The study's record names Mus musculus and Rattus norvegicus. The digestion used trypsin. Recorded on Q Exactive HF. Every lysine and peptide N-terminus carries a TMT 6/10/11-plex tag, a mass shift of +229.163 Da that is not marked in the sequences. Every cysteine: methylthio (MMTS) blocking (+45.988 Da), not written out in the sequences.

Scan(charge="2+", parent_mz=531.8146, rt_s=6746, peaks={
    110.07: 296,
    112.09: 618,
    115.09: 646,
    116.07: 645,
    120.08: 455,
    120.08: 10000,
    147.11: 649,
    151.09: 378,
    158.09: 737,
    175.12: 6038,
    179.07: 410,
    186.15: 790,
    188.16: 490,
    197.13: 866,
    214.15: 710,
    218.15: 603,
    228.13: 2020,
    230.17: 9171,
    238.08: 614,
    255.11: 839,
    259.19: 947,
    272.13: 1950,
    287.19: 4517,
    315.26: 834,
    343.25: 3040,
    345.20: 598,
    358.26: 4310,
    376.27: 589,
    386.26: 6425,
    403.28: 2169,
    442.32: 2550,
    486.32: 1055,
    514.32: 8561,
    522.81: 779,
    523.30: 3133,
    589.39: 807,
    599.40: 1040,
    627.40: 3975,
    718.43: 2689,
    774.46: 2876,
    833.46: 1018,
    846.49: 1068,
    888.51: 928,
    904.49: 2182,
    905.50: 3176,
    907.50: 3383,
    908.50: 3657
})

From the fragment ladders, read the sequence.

The neutral mass of the precursor (m/z 531.8146, 2+) is 1061.615 Da.

Beginning at a proton (1.007), read the b ions from the N-terminus:
b1 287.19: +286.18 = G with the terminal +229.16
b2 386.26: +99.07 = V
b3 514.32: +128.06 = Q
b4 627.40: +113.08 = L/I
b5 774.46: +147.06 = F
b6 888.51: +114.05 = N
From the last b ion to the whole peptide (MH+, less water): 156.10 = R

The sequence assigned to this spectrum is GVQLFNR, and its computed mass is 1061.618 Da. The steps do not tell L from I, so the letters chosen there are not shown by the ladders.

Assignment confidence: 0.95
Fragment matches: Imm-R-17 at 112.09 | Imm-F at 120.08 | y1-17 at 158.09 | y1 at 175.12 | internal VQ at 228.13 | whole tag at 230.17 | a1 at 259.19 | y2-17 at 272.13 | b1 at 287.19 | a2 at 358.26 | b2 at 386.26 | a3 at 486.32 | b3 at 514.32 | precursor-18^2 at 522.81 | precursor-17^2 at 523.30 | a4 at 599.40 | b4 at 627.40 | b5 at 774.46 | b6 at 888.51